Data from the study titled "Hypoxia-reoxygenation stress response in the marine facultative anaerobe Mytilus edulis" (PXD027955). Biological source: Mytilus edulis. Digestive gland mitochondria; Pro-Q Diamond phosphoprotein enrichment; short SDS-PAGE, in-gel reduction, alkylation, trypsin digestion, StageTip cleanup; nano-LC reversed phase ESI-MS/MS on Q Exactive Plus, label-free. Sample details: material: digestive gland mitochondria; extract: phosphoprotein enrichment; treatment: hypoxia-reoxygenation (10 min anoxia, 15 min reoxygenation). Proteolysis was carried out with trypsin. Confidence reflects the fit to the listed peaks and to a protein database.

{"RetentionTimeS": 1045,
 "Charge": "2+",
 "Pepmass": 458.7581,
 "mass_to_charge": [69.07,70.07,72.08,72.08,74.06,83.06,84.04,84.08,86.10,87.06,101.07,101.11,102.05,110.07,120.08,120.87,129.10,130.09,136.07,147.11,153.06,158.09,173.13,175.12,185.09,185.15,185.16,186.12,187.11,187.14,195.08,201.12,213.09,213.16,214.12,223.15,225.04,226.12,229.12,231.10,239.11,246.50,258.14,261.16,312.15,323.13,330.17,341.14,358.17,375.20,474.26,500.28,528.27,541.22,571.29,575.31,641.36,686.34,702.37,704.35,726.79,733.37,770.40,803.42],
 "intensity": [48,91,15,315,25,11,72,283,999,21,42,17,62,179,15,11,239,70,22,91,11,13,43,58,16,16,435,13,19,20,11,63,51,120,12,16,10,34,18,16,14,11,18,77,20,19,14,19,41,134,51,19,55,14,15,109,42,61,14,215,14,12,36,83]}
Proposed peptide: IVETVNNK - 0.99
Mods: none; Calculated monoisotopic mass: 915.5025 Da; Error: -1.0 ppm; Intensity explained: 80%; Protein match: Protein 4.1 homolog,Cytoskeletal protein 4.1,Band 4.1-like protein 1,Band 4.1-like protein 2,Protein 4.1,Band 4.1-like protein 3 (MEDL_32026, A0A8S3SC82); Position in protein: 830-837; Species: Mytilus edulis
Assigned peaks: Imm-V (72.08), Imm-T (74.06), Imm-E-18 (84.04), Imm-K-17 (84.08), Imm-L/I (86.10), Imm-N (87.06), Imm-K (101.11), Imm-E (102.05), y1-18 (129.10), y1-17 (130.09), y1 (147.11), internal TV-28 (173.13), a2 (185.16), internal VN-28 (186.12), internal TV (201.12), internal ET-18 (213.09), b2 (213.16), internal VN (214.12), internal VE (229.12), internal ET (231.10), y2 (261.16), internal VET-18 (312.15), internal VET (330.17), y3-17 (358.17), y3 (375.20), y4 (474.26), y5 (575.31), y6-18 (686.34), y6 (704.35), b7 (770.40), y7 (803.42)